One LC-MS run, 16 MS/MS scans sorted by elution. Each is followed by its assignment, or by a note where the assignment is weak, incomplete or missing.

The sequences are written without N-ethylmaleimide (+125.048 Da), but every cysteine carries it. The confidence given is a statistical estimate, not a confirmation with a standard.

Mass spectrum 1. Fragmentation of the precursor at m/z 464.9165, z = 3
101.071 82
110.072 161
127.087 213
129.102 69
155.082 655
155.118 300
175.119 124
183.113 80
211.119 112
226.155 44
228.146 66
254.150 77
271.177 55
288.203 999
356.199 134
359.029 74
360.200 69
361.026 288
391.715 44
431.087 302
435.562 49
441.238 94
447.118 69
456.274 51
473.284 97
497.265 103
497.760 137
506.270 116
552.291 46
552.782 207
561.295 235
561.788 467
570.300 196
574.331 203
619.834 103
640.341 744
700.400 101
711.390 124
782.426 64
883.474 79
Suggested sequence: [+26.0157]-AGVQQTAHTIQGR (good, 85%)
Modified residues: an acetaldehyde adduct on the N-terminus | From protein: Vinculin (Vinc, O46037) | Taxon: Drosophila melanogaster
Peak labels:
101.071 82 immonium Q
110.072 161 immonium H
127.087 213 a2
129.102 69 ?
155.082 655 b2
155.118 300 ?
175.119 124 y1
183.113 80 ?
211.119 112 ?
226.155 44 a3
228.146 66 ?
254.150 77 b3
271.177 55 ?
288.203 999 ?
356.199 134 y6^2
359.029 74 ?
360.200 69 y3
361.026 288 ?
391.715 44 y7^2
431.087 302 ?
435.562 49 ?
441.238 94 ?
447.118 69 ?
456.274 51 ?
473.284 97 y4
497.265 103 y9-18^2
497.760 137 y9-17^2
506.270 116 y9^2
552.291 46 ?
552.782 207 ?
561.295 235 y10-18^2
561.788 467 y10-17^2
570.300 196 y10^2
574.331 203 y5
619.834 103 y11^2
640.341 744 ?
700.400 101 ?
711.390 124 y6
782.426 64 y7
883.474 79 y8

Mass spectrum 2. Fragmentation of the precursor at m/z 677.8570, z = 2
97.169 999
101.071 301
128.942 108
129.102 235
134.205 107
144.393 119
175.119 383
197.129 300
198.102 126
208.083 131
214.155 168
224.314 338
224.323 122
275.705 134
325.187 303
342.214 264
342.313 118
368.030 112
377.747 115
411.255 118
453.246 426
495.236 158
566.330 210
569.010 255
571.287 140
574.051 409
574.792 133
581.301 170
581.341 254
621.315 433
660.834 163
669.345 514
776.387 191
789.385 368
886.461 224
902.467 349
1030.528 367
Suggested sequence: [+26.0157]-IGQQLNDEQKR (tentative, 55%)
Peak labels:
97.169 999 ?
101.071 301 immonium Q
128.942 108 ?
129.102 235 ?
134.205 107 ?
144.393 119 ?
175.119 383 y1
197.129 300 b2
198.102 126 ?
208.083 131 ?
214.155 168 ?
224.314 338 ?
224.323 122 ?
275.705 134 ?
325.187 303 b3
342.214 264 ?
342.313 118 ?
368.030 112 ?
377.747 115 ?
411.255 118 ?
453.246 426 b4
495.236 158 ?
566.330 210 b5
569.010 255 ?
571.287 140 y9-17^2
574.051 409 ?
574.792 133 ?
581.301 170 ?
581.341 254 ?
621.315 433 ?
660.834 163 ?
669.345 514 precursor-17^2
776.387 191 ?
789.385 368 y6
886.461 224 ?
902.467 349 y7
1030.528 367 y8

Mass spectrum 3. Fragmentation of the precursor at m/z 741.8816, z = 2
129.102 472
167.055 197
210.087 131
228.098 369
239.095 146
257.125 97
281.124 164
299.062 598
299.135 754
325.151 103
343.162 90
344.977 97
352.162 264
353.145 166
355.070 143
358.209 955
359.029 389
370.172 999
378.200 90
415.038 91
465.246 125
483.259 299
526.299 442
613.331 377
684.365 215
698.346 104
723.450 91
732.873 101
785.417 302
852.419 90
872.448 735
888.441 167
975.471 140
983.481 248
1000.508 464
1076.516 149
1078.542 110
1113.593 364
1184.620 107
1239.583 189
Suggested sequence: [+42.0106]-ANAALQSTASPAPGGK (speculative, 35%)
Peak labels:
129.102 472 y1-18
167.055 197 ?
210.087 131 b2-18
228.098 369 b2
239.095 146 ?
257.125 97 int. NAA
281.124 164 b3-18
299.062 598 ?
299.135 754 b3
325.151 103 ?
343.162 90 ?
344.977 97 ?
352.162 264 b4-18
353.145 166 b4-17
355.070 143 ?
358.209 955 y4
359.029 389 ?
370.172 999 b4
378.200 90 ?
415.038 91 ?
465.246 125 b5-18
483.259 299 b5
526.299 442 y6
613.331 377 y7
684.365 215 y8
698.346 104 b7
723.450 91 ?
732.873 101 precursor-18^2
785.417 302 y9
852.419 90 b9-18
872.448 735 y10
888.441 167 ?
975.471 140 ?
983.481 248 y11-17
1000.508 464 y11
1076.516 149 ?
1078.542 110 ?
1113.593 364 y12
1184.620 107 y13
1239.583 189 ?

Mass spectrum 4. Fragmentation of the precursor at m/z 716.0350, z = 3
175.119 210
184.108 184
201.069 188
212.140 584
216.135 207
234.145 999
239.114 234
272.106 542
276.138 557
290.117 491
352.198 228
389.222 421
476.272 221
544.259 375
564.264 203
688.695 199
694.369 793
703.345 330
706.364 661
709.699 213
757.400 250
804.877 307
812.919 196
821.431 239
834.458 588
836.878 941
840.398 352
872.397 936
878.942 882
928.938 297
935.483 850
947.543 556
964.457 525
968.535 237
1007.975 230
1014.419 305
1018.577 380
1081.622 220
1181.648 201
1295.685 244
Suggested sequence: M[+15.9949]KIDQAFNYALKTELESK via the M+1 peak (firm, 99%)
Modified residues: oxidation on M1 | From protein: E3 SUMO-protein ligase RanBP2 (Nup358, A0A0B4K7J2) | Taxon: Drosophila melanogaster
Peak labels:
175.119 210 ?
184.108 184 ?
201.069 188 ?
212.140 584 b2-64
216.135 207 y2-18
234.145 999 y2
239.114 234 ?
272.106 542 ?
276.138 557 b2
290.117 491 ?
352.198 228 ?
389.222 421 b3
476.272 221 y4
544.259 375 ?
564.264 203 b9^2
688.695 199 ?
694.369 793 precursor-64^3
703.345 330 b6
706.364 661 y6
709.699 213 precursor-18^3
757.400 250 y13^2
804.877 307 ?
812.919 196 y14-17^2
821.431 239 y14^2
834.458 588 y7
836.878 941 ?
840.398 352 ?
872.397 936 ?
878.942 882 y15^2
928.938 297 ?
935.483 850 y16^2
947.543 556 y8
964.457 525 b8
968.535 237 ?
1007.975 230 ?
1014.419 305 ?
1018.577 380 y9
1081.622 220 ?
1181.648 201 y10
1295.685 244 y11

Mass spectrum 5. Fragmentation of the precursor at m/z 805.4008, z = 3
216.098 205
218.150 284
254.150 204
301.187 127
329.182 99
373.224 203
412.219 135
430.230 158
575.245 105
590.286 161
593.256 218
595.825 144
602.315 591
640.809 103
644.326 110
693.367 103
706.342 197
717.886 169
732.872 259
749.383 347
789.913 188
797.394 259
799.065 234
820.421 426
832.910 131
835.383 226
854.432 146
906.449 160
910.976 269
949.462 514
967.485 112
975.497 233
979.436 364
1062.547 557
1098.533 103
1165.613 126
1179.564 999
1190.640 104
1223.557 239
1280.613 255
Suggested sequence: YGDKEIEGSPFKLEAFPTGEAK via the M+1 peak (firm, 99%)
Modified residues: none | From protein: Filamin-A (cher, Q9VEN1) | Taxon: Drosophila melanogaster
Peak labels:
216.098 205 ?
218.150 284 y2
254.150 204 ?
301.187 127 ?
329.182 99 y3-18
373.224 203 int. PFK
412.219 135 ?
430.230 158 ?
575.245 105 b5-18
590.286 161 ?
593.256 218 b5
595.825 144 y11^2
602.315 591 y6
640.809 103 ?
644.326 110 ?
693.367 103 y19^3
706.342 197 b6
717.886 169 y13^2
732.872 259 b13^2
749.383 347 y7
789.913 188 y15^2
797.394 259 b14^2
799.065 234 precursor-18^3
820.421 426 y8
832.910 131 b15^2
835.383 226 b7
854.432 146 y16^2
906.449 160 b16^2
910.976 269 y17^2
949.462 514 y9
967.485 112 ?
975.497 233 y18^2
979.436 364 b9
1062.547 557 y10
1098.533 103 b20^2
1165.613 126 ?
1179.564 999 ?
1190.640 104 y11
1223.557 239 b11
1280.613 255 ?

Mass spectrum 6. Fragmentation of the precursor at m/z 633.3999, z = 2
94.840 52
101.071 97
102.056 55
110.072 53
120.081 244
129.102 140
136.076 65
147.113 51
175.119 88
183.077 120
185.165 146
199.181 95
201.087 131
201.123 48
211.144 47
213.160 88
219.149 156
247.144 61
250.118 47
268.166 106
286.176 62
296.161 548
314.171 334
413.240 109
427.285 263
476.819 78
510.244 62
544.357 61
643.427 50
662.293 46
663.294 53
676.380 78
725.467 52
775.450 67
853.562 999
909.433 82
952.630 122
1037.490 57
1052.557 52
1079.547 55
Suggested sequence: [+42.0106]-ASIVPLVAGLRK (fair, 80%)
Peak labels:
94.840 52 ?
101.071 97 ?
102.056 55 ?
110.072 53 ?
120.081 244 ?
129.102 140 y1-18
136.076 65 ?
147.113 51 y1
175.119 88 ?
183.077 120 b2-18
185.165 146 int. IV-28
199.181 95 ?
201.087 131 b2
201.123 48 int. SI
211.144 47 int. PL
213.160 88 int. IV
219.149 156 ?
247.144 61 ?
250.118 47 ?
268.166 106 ?
286.176 62 a3
296.161 548 b3-18
314.171 334 b3
413.240 109 b4
427.285 263 y8^2
476.819 78 y9^2
510.244 62 ?
544.357 61 y5
643.427 50 y6
662.293 46 ?
663.294 53 ?
676.380 78 ?
725.467 52 ?
775.450 67 ?
853.562 999 y8
909.433 82 ?
952.630 122 y9
1037.490 57 ?
1052.557 52 ?
1079.547 55 ?

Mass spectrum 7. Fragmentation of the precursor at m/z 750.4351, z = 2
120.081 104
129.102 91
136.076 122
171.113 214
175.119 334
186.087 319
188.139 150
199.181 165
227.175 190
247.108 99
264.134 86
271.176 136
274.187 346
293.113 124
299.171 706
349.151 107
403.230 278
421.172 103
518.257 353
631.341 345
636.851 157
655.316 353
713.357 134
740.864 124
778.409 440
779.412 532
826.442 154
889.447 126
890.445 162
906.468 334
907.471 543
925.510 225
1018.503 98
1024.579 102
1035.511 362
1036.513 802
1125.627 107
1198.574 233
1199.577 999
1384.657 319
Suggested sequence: LLFTVVIHNDSIK via the M+1 peak (good, 90%)
Modified residues: none | From protein: Zinc finger protein su(Hw) (su(Hw), P08970) | Taxon: Drosophila melanogaster
Peak labels:
120.081 104 immonium F
129.102 91 y1-18
136.076 122 ?
171.113 214 ?
175.119 334 ?
186.087 319 ?
188.139 150 ?
199.181 165 a2
227.175 190 b2
247.108 99 ?
264.134 86 ?
271.176 136 ?
274.187 346 ?
293.113 124 ?
299.171 706 ?
349.151 107 ?
403.230 278 ?
421.172 103 ?
518.257 353 ?
631.341 345 ?
636.851 157 y11^2
655.316 353 ?
713.357 134 y6
740.864 124 ?
778.409 440 ?
779.412 532 ?
826.442 154 y7
889.447 126 ?
890.445 162 ?
906.468 334 ?
907.471 543 ?
925.510 225 y8
1018.503 98 ?
1024.579 102 y9
1035.511 362 ?
1036.513 802 ?
1125.627 107 y10
1198.574 233 ?
1199.577 999 ?
1384.657 319 ?

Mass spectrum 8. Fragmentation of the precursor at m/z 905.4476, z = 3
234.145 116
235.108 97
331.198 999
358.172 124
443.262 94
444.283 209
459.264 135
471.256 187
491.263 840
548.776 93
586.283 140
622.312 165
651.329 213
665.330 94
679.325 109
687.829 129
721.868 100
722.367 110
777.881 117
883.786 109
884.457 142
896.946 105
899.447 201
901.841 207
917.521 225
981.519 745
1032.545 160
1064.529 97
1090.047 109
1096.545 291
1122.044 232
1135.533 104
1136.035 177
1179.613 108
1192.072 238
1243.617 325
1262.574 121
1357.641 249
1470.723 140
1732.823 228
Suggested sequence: VGSNIDSGKLSCAIFDPM[+15.9949]GHVLPSK via the M+1 peak (good, 85%)
Modified residues: oxidation on M18 | From protein: Filamin-A (cher, Q9VEN1) | Taxon: Drosophila melanogaster
Peak labels:
234.145 116 y2
235.108 97 ?
331.198 999 y3
358.172 124 b4
443.262 94 a5
444.283 209 y4
459.264 135 y9-64^2
471.256 187 b5
491.263 840 y9^2
548.776 93 y10^2
586.283 140 b6
622.312 165 y11^2
651.329 213 int. PM[+15.9949]GHVL
665.330 94 ?
679.325 109 b13^2
687.829 129 ?
721.868 100 ?
722.367 110 ?
777.881 117 ?
883.786 109 precursor-64^3
884.457 142 ?
896.946 105 ?
899.447 201 precursor-17^3
901.841 207 ?
917.521 225 y9-64
981.519 745 y9
1032.545 160 y10-64
1064.529 97 y19^2
1090.047 109 y20-64^2
1096.545 291 y10
1122.044 232 y20^2
1135.533 104 b21^2
1136.035 177 b21^2 13C
1179.613 108 y11-64
1192.072 238 b22^2
1243.617 325 y11
1262.574 121 ?
1357.641 249 b13
1470.723 140 b14
1732.823 228 b16

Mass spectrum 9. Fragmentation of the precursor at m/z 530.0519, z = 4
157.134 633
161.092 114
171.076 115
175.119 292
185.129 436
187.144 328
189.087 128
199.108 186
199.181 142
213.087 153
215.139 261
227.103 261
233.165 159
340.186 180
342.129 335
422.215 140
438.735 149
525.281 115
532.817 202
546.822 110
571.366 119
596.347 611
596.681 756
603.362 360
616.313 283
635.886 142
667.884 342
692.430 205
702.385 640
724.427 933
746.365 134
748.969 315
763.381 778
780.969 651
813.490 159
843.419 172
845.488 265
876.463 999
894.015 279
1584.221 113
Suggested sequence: ITDPEILELRYPM[+15.9949]ILKR via the M+1 peak (firm, 99%)
Modified residues: oxidation on M13
Peak labels:
157.134 633 ?
161.092 114 ?
171.076 115 ?
175.119 292 y1
185.129 436 ?
187.144 328 a2
189.087 128 ?
199.108 186 ?
199.181 142 ?
213.087 153 ?
215.139 261 b2
227.103 261 ?
233.165 159 ?
340.186 180 int. PEI
342.129 335 int. DPE
422.215 140 ?
438.735 149 ?
525.281 115 ?
532.817 202 ?
546.822 110 y8^2
571.366 119 y9-64^2
596.347 611 y14^3
596.681 756 y14^3 13C
603.362 360 y9^2
616.313 283 ?
635.886 142 y10-64^2
667.884 342 y10^2
692.430 205 y11-64^2
702.385 640 ?
724.427 933 y11^2
746.365 134 ?
748.969 315 y12-64^2
763.381 778 ?
780.969 651 y12^2
813.490 159 y13-64^2
843.419 172 ?
845.488 265 y13^2
876.463 999 ?
894.015 279 y14^2
1584.221 113 ?

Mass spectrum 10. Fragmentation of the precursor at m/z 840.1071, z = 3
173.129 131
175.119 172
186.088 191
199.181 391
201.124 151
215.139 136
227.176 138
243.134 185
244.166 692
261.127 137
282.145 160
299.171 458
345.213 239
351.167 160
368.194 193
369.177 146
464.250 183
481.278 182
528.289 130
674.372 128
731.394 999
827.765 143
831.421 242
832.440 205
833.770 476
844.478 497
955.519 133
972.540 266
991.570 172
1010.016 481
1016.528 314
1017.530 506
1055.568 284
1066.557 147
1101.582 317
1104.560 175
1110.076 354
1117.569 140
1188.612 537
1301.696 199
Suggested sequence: QGLSISSDKATQLSEQLGSELTPK via the M+1 peak (firm, 99%)
Modified residues: none | From protein: Leucine-rich PPR motif-containing protein, mitochondrial (bsf, Q9VJ86) | Taxon: Drosophila melanogaster
Peak labels:
173.129 131 int. LS-28
175.119 172 ?
186.088 191 b2
199.181 391 ?
201.124 151 int. LS
215.139 136 int. LT
227.176 138 ?
243.134 185 int. EL
244.166 692 y2
261.127 137 ?
282.145 160 b3-17
299.171 458 b3
345.213 239 y3
351.167 160 ?
368.194 193 b4-18
369.177 146 b4-17
464.250 183 ?
481.278 182 b5-18
528.289 130 ?
674.372 128 y6
731.394 999 y7
827.765 143 ?
831.421 242 ?
832.440 205 ?
833.770 476 precursor-18^3
844.478 497 y8
955.519 133 y9-17
972.540 266 y9
991.570 172 ?
1010.016 481 y19^2
1016.528 314 ?
1017.530 506 ?
1055.568 284 ?
1066.557 147 y20^2
1101.582 317 y10
1104.560 175 ?
1110.076 354 y21^2
1117.569 140 ?
1188.612 537 y11
1301.696 199 y12

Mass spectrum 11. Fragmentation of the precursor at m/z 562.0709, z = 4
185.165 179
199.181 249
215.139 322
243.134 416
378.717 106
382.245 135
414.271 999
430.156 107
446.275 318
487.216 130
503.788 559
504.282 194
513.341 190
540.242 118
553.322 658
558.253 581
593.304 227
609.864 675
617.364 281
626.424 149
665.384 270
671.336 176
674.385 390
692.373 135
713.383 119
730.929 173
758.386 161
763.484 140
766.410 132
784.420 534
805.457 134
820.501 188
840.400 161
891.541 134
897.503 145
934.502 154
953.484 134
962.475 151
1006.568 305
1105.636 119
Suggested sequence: IIKDADGALELVDAGHLVPGLK via the M+1 peak (firm, 99%)
Modified residues: none | From protein: tRNA (cytosine(34)-C(5))-methyltransferase (Nsun2, Q9W4M9) | Taxon: Drosophila melanogaster
Peak labels:
185.165 179 ?
199.181 249 a2
215.139 322 int. LE-28
243.134 416 int. LE
378.717 106 ?
382.245 135 y7^2
414.271 999 y4
430.156 107 ?
446.275 318 y9^2
487.216 130 ?
503.788 559 y10^2
504.282 194 ?
513.341 190 y5
540.242 118 ?
553.322 658 y11^2
558.253 581 ?
593.304 227 ?
609.864 675 y12^2
617.364 281 ?
626.424 149 y6
665.384 270 y13-18^2
671.336 176 ?
674.385 390 y13^2
692.373 135 ?
713.383 119 b7
730.929 173 y14^2
758.386 161 ?
763.484 140 y7
766.410 132 b8-18
784.420 534 b8
805.457 134 ?
820.501 188 y8
840.400 161 ?
891.541 134 y9
897.503 145 b9
934.502 154 ?
953.484 134 ?
962.475 151 ?
1006.568 305 y10
1105.636 119 y11

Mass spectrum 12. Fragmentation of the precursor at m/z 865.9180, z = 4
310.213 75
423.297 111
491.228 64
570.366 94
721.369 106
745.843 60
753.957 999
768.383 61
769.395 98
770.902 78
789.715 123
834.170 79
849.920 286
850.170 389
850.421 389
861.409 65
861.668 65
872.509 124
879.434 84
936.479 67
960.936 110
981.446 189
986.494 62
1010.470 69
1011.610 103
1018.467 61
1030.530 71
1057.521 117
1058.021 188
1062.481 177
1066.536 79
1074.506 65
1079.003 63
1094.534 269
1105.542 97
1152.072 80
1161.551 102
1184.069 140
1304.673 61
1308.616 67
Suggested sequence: M[+15.9949]RDFGSTLGIPLHVFGPETHM[+31.9898]TAICGMALGK (speculative, 25%); M[+15.9949]RDFGSTLGIPLHVFGPETHMTAICGM[+31.9898]ALGK (speculative, 15%)
The doubt is over which residue is modified.
Peak labels (best match):
310.213 75 ?
423.297 111 ?
491.228 64 b9^2
570.366 94 ?
721.369 106 b13^2
745.843 60 y13^2
753.957 999 ?
768.383 61 ?
769.395 98 ?
770.902 78 b14^2
789.715 123 y21^3
834.170 79 ?
849.920 286 precursor-64^4
850.170 389 precursor-64^4 13C
850.421 389 precursor-64^4 13C2
861.409 65 precursor-18^4
861.668 65 precursor-17^4
872.509 124 ?
879.434 84 ?
936.479 67 ?
960.936 110 y17^2
981.446 189 b9
986.494 62 ?
1010.470 69 y18^2
1011.610 103 ?
1018.467 61 ?
1030.530 71 b10-64
1057.521 117 ?
1058.021 188 ?
1062.481 177 ?
1066.536 79 a10
1074.506 65 ?
1079.003 63 y19^2
1094.534 269 b10
1105.542 97 ?
1152.072 80 ?
1161.551 102 ?
1184.069 140 y21^2
1304.673 61 b12
1308.616 67 ?

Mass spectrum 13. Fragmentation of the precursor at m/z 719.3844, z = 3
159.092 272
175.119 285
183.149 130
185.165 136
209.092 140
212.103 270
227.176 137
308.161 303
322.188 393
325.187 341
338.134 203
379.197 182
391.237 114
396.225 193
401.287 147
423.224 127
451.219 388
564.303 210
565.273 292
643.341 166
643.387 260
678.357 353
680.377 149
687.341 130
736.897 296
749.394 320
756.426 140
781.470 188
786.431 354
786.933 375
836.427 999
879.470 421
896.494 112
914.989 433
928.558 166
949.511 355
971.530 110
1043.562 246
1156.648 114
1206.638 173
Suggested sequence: NPLAWVNTTIFDHKDILR via the M+3 peak (good, 90%)
Modified residues: none | From protein: phosphatidylinositol 3-kinase (Pi3K92E, H1ZY88) | Taxon: Drosophila melanogaster
Peak labels:
159.092 272 immonium W
175.119 285 y1
183.149 130 ?
185.165 136 ?
209.092 140 ?
212.103 270 b2
227.176 137 int. IL
308.161 303 b3-17
322.188 393 ?
325.187 341 b3
338.134 203 ?
379.197 182 b4-17
391.237 114 y6^2
396.225 193 b4
401.287 147 y3
423.224 127 ?
451.219 388 ?
564.303 210 ?
565.273 292 b5-17
643.341 166 ?
643.387 260 ?
678.357 353 ?
680.377 149 y17^3
687.341 130 ?
736.897 296 y12^2
749.394 320 ?
756.426 140 ?
781.470 188 y6
786.431 354 y13^2
786.933 375 y13^2 13C
836.427 999 ?
879.470 421 y14^2
896.494 112 y7
914.989 433 y15^2
928.558 166 ?
949.511 355 ?
971.530 110 y16^2
1043.562 246 y8
1156.648 114 y9
1206.638 173 ?

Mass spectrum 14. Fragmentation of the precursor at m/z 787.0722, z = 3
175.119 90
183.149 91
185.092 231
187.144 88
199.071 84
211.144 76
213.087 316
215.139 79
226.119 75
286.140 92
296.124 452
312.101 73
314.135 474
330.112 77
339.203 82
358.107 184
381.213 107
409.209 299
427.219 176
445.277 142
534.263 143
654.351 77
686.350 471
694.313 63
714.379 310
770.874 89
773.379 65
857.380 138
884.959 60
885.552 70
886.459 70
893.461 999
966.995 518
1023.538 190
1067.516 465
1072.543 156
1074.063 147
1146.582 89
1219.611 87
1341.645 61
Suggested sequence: [+26.0157]-DATLFPLQVSFERDPGDGAAVK (speculative, 35%)
Peak labels:
175.119 90 ?
183.149 91 int. PL-28
185.092 231 a2
187.144 88 int. TL-28
199.071 84 ?
211.144 76 int. PL
213.087 316 b2
215.139 79 int. TL
226.119 75 ?
286.140 92 a3
296.124 452 b3-18
312.101 73 ?
314.135 474 b3
330.112 77 ?
339.203 82 int. PLQ
358.107 184 ?
381.213 107 ?
409.209 299 b4-18
427.219 176 b4
445.277 142 y5
534.263 143 ?
654.351 77 ?
686.350 471 ?
694.313 63 ?
714.379 310 y8
770.874 89 ?
773.379 65 ?
857.380 138 ?
884.959 60 ?
885.552 70 ?
886.459 70 ?
893.461 999 y17^2
966.995 518 y18^2
1023.538 190 y19^2
1067.516 465 ?
1072.543 156 ?
1074.063 147 y20^2
1146.582 89 ?
1219.611 87 ?
1341.645 61 ?

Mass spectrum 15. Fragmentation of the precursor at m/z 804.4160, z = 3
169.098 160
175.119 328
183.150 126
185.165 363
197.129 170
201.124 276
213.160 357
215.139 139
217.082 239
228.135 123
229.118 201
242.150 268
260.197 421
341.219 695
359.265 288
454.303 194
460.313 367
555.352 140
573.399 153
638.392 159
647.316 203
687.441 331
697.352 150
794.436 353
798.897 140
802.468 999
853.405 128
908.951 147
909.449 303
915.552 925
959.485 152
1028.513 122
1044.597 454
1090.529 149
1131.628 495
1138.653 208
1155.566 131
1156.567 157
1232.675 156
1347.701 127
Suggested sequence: VLQLTTYDEDTSELDNLTVLK via the M+1 peak (firm, 99%)
Modified residues: none | From protein: Vinculin (Vinc, O46037) | Taxon: Drosophila melanogaster
Peak labels:
169.098 160 ?
175.119 328 ?
183.150 126 ?
185.165 363 a2
197.129 170 int. LT-18
201.124 276 int. TV
213.160 357 b2
215.139 139 int. LT
217.082 239 int. DT
228.135 123 int. NL
229.118 201 int. LD
242.150 268 int. LQ
260.197 421 y2
341.219 695 b3
359.265 288 y3
454.303 194 b4
460.313 367 y4
555.352 140 b5
573.399 153 y5
638.392 159 b6-18
647.316 203 ?
687.441 331 y6
697.352 150 ?
794.436 353 ?
798.897 140 ?
802.468 999 y7
853.405 128 ?
908.951 147 ?
909.449 303 ?
915.552 925 y8
959.485 152 ?
1028.513 122 ?
1044.597 454 y9
1090.529 149 y19-18^2
1131.628 495 y10
1138.653 208 ?
1155.566 131 ?
1156.567 157 ?
1232.675 156 y11
1347.701 127 y12

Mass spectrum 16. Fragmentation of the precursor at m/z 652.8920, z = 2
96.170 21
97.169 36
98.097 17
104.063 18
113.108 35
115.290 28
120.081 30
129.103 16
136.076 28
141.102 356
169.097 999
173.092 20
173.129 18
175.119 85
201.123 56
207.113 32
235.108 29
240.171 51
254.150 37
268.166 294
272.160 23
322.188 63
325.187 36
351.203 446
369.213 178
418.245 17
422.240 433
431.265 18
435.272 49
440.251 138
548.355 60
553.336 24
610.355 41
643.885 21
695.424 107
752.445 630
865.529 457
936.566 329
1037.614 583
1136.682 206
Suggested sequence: [+26.0157]-AAVTAIGFILFR (good, 90%)
Modified residues: an acetaldehyde adduct on the N-terminus | From protein: 26S proteasome non-ATPase regulatory subunit 1 (Rpn2, Q9V3P6) | Taxon: Drosophila melanogaster
Peak labels:
96.170 21 ?
97.169 36 ?
98.097 17 ?
104.063 18 ?
113.108 35 ?
115.290 28 ?
120.081 30 immonium F
129.103 16 ?
136.076 28 ?
141.102 356 a2
169.097 999 b2
173.092 20 int. TA
173.129 18 int. VT-28
175.119 85 y1
201.123 56 int. VT
207.113 32 ?
235.108 29 ?
240.171 51 a3
254.150 37 int. AVT-18
268.166 294 b3
272.160 23 int. AVT
322.188 63 y2
325.187 36 ?
351.203 446 b4-18
369.213 178 b4
418.245 17 y3-17
422.240 433 b5-18
431.265 18 int. IGFI
435.272 49 y3
440.251 138 b5
548.355 60 y4
553.336 24 b6
610.355 41 b7
643.885 21 precursor-18^2
695.424 107 y5
752.445 630 y6
865.529 457 y7
936.566 329 y8
1037.614 583 y9
1136.682 206 y10

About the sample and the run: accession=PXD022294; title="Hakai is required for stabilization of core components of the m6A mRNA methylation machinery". Sample species: Drosophila melanogaster. Conditions of this sample: strain: S2R+; material: cells; genotype: control knockdown (lacZ dsRNA). Proteins were proteolysed with trypsin. Spectra were recorded on Q Exactive Plus using HCD fragmentation.